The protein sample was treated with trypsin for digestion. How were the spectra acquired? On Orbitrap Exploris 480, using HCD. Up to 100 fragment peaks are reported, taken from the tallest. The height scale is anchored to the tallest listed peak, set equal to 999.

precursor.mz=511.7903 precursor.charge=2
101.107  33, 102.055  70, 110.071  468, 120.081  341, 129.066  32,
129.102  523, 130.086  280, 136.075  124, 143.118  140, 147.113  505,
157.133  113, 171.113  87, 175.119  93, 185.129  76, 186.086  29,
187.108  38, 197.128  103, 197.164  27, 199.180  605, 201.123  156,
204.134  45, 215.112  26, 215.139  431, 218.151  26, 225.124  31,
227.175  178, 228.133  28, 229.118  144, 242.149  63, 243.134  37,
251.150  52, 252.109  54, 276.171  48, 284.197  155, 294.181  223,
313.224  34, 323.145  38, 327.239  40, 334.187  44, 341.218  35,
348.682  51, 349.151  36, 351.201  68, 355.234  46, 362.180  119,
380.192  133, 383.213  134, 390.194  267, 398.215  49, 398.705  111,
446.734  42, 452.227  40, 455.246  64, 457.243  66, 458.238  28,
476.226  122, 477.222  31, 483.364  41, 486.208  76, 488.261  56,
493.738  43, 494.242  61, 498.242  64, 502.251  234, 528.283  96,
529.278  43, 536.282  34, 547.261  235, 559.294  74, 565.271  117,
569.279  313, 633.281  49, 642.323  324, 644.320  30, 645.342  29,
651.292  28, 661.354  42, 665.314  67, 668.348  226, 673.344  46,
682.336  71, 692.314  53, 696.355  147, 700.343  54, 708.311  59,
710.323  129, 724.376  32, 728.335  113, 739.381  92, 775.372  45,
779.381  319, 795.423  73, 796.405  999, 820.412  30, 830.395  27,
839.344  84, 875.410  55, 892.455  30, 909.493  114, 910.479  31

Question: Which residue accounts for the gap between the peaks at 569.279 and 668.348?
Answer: Taking the difference yields 99.069, in agreement with valine (V), residue mass 99.068.

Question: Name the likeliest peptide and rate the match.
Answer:
  LLGAVADHAR [99%]

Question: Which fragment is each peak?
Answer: y1 (175.119), y3 (383.213), y4 (498.242), y5 (569.279), y6 (668.348), y7 (739.381), y8 (796.405), y8^2 (398.705), y9 (909.493), y9^2 (455.246), b2 (227.175), b3 (284.197), b4 (355.234), y8-NH3 (779.381), y8-NH3^2 (390.194), y9-NH3 (892.455), y9-NH3^2 (446.734), a2 (199.180), a4 (327.239), internal-GAV (228.133), internal-LGA (242.149), internal-LGAV (341.218), immonium H (110.071)
Probably co-isolated: ELHNAYFK (2+), giving y1 (147.113), b2 (243.134), y2 (294.181), b3 (380.192), y3 (457.243), y4 (528.283), b5 (565.271), y5 (642.323), b6 (728.335), b7 (875.410)